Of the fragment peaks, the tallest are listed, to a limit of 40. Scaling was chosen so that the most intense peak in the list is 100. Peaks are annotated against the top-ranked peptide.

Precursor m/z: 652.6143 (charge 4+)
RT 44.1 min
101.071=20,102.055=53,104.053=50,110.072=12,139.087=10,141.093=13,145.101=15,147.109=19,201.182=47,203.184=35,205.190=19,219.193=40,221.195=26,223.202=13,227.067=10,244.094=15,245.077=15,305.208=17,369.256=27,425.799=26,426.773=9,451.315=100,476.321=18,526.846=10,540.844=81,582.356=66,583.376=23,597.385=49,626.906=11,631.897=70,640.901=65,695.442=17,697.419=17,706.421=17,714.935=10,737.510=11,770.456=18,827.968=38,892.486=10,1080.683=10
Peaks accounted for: 451.315 y1 +K[iTRAQ8plex], 582.356 y2 +M, 695.442 y3 +L, 737.510 b1 +[iTRAQ8plex]-K[iTRAQ8plex], 369.256 b1++, 425.799 b2++ +L, 476.321 b3++ +T, 1080.683 b4 +E, 540.844 b4++, 597.385 b5++ +L, 640.901 b6++ +S, 706.421 b7++ +M, 770.456 b8++ +Q, 827.968 b9++ +D, 892.486 b10++ +E, 631.897 b6-H2O++, 697.419 b7-H2O++, 227.067 DE-H2O internal, 244.094 QD internal, 245.077 DE internal, 101.071 Q immonium, 102.055 E immonium, 104.053 M immonium
Peptide candidates:
  [iTRAQ8plex]-K[iTRAQ8plex]LTELSMQDEELMK[iTRAQ8plex] (high)
Modified residues: an iTRAQ 8-plex tag on the N-terminus, an iTRAQ 8-plex tag on K1 and an iTRAQ 8-plex tag on K14 | Molecular formula: C92[13C]21H195N26[15N]3O35S2 | Intensity explained: 71% | Protein: Mitochondrial import inner membrane translocase subunit (TIMM10, A0A452G6K6) | Residues: 68-81 | Species: Capra hircus | Precursor neutral mass: 2606.428 Da

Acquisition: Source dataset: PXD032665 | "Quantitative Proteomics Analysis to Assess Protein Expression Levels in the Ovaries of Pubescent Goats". Source species: Capra hircus. Experimental condition: strain: Anhui white goat; material: ovary; itraq mix: prepubertal and pubertal ovaries. Digestion was done with trypsin. These spectra were measured on Q Exactive HF.